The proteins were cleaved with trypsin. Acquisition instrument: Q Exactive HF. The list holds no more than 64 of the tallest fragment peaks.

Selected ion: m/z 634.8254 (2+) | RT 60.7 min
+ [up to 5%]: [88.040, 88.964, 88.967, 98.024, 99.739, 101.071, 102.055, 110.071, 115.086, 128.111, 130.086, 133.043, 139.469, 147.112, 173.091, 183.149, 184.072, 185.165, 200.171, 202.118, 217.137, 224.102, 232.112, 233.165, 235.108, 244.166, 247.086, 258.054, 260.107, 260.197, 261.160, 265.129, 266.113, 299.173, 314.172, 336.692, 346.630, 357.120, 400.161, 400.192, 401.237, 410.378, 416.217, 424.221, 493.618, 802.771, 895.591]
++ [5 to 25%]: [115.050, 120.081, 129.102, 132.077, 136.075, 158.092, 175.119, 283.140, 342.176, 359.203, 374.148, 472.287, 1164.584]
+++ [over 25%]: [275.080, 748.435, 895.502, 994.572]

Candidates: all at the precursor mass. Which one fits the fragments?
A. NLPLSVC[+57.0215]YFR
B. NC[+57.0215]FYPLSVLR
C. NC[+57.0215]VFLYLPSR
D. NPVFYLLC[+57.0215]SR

C

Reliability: 99%
Fragment annotation: 120.08 [imm F] | 133.04 [imm C(cam)] | 136.08 [imm Y] | 158.09 [y1-NH3] | 175.12 [y1] | 232.11 [int C[+57.0215]V-CO] | 233.17 [int FL-CO] | 247.09 [a2] | 258.05 [b2-NH3] | 260.11 [int C[+57.0215]V] | 261.16 [int FL] | 275.08 [b2] | 342.18 [y3-NH3] | 357.12 [b3-NH3] | 359.20 [y3] | 374.15 [b3] | 424.22 [int FLY] | 472.29 [y4] | 748.44 [y6] | 895.50 [y7] | 994.57 [y8]